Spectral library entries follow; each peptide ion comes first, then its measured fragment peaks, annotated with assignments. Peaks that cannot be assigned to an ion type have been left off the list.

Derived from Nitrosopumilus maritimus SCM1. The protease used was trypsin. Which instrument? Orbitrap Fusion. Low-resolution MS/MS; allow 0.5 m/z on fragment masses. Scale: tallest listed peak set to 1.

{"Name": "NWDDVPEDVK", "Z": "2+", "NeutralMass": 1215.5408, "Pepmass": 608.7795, "x": [129.1, 130.1, 147.1, 159.1, 246.2, 273.2, 284.2, 301.2, 361.3, 399.1, 416.2, 514.2, 531.3, 569.4, 587.3, 588.4, 613.3, 686.5, 687.4, 801.4, 802.4, 916.5, 917.5], "abundance": [0.108, 0.233, 0.117, 0.220, 0.253, 0.878, 0.164, 0.198, 0.109, 0.075, 0.084, 0.090, 0.093, 0.084, 1.000, 0.243, 0.064, 0.249, 0.129, 0.284, 0.109, 0.902, 0.446], "ann": ["y1-H2O", "y1-NH3", "y1", "Imm-W", "y2", "a2", "b2-NH3", "b2", "y3", "b3-NH3", "b3", "b4-NH3", "b4", "y5-H2O", "y5", "y5 isotope", "b5-NH3", "y6", "y6 isotope", "y7", "y7 isotope", "y8", "y8 isotope"]}
Confidence: 99%

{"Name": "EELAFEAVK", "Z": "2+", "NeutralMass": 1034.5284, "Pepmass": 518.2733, "x": [102.1, 120.1, 129.2, 147.2, 231.2, 241.2, 246.2, 259.2, 317.3, 354.2, 355.2, 372.2, 389.3, 425.3, 426.3, 428.3, 446.4, 447.3, 572.3, 590.4, 593.4, 594.4, 664.4, 665.4, 777.6, 778.5, 906.5], "abundance": [0.081, 0.101, 0.118, 0.196, 0.292, 0.249, 0.143, 0.287, 0.223, 0.456, 0.091, 0.036, 0.033, 0.140, 0.044, 0.064, 0.303, 0.109, 0.029, 0.031, 0.875, 0.282, 1.000, 0.379, 0.524, 0.251, 0.037], "ann": ["a1", "Imm-F", "y1-H2O", "y1", "a2", "b2-H2O", "y2", "b2", "y3", "b3-H2O", "b3-H2O isotope", "b3", "y7 2+", "b4-H2O", "b4-H2O isotope", "y4-H2O", "y4", "y4 isotope", "b5-H2O", "b5", "y5", "y5 isotope", "y6", "y6 isotope", "y7", "y7 isotope", "y8"]}
Confidence: 99%

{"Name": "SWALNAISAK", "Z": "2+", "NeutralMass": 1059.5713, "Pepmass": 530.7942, "x": [129.2, 147.1, 159.1, 201.1, 246.1, 256.1, 274.1, 305.2, 328.2, 345.2, 418.3, 489.4, 603.5, 716.5, 717.4, 787.6, 788.5], "abundance": [0.534, 0.115, 0.088, 0.067, 0.818, 0.076, 0.511, 0.225, 0.050, 0.173, 0.050, 0.131, 0.207, 0.357, 0.133, 1.000, 0.394], "ann": ["y1-H2O", "y1", "Imm-W", "y2-NH3", "a2", "b2-H2O", "b2", "y3", "b3-NH3", "b3", "y4", "y5", "y6", "y7", "y7 isotope", "y8", "y8 isotope"]}
Confidence: 99%

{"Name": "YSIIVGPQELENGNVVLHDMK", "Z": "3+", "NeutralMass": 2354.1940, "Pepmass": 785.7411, "x": [147.1, 223.1, 233.1, 251.1, 278.2, 346.2, 364.2, 393.2, 449.3, 477.3, 530.3, 643.3, 644.4, 742.4, 862.0, 890.5, 940.0, 996.6, 1012.6, 1053.1, 1126.6, 1127.6, 1255.6, 1256.6, 1368.8, 1369.7, 1497.7], "abundance": [0.142, 0.181, 0.142, 0.326, 0.285, 1.000, 0.291, 0.285, 0.229, 0.279, 0.434, 0.362, 0.143, 0.317, 0.527, 0.868, 0.608, 0.266, 0.164, 0.133, 0.247, 0.157, 0.339, 0.264, 0.164, 0.156, 0.154], "ann": ["y1", "a2", "b2-H2O", "b2", "y2", "b3-H2O", "b3", "y3", "a4", "b4", "y4", "y5", "y5 isotope", "y6", "y15 2+", "y16 2+", "y17 2+", "y18 2+", "y9", "y19 2+", "y10", "y10 isotope", "y11", "y11 isotope", "y12", "y12 isotope", "y13"]}
Confidence: 99%

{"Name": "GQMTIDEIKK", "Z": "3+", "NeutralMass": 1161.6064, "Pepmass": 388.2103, "x": [129.1, 147.2, 169.1, 186.1, 257.2, 275.2, 373.3, 499.3, 517.4, 531.3, 532.3, 632.4, 633.4, 745.5, 746.4, 846.5, 847.5], "abundance": [1.000, 0.530, 0.406, 0.387, 0.105, 0.343, 0.094, 0.104, 0.163, 0.490, 0.166, 0.565, 0.222, 0.278, 0.143, 0.246, 0.129], "ann": ["y1-H2O", "y1", "b2-NH3", "b2", "y2-H2O or b5-H2O 2+", "y2", "y6 2+", "y4-H2O", "y4", "b5", "b5 isotope", "y5", "y5 isotope", "y6", "y6 isotope", "y7", "y7 isotope"]}
Confidence: 99%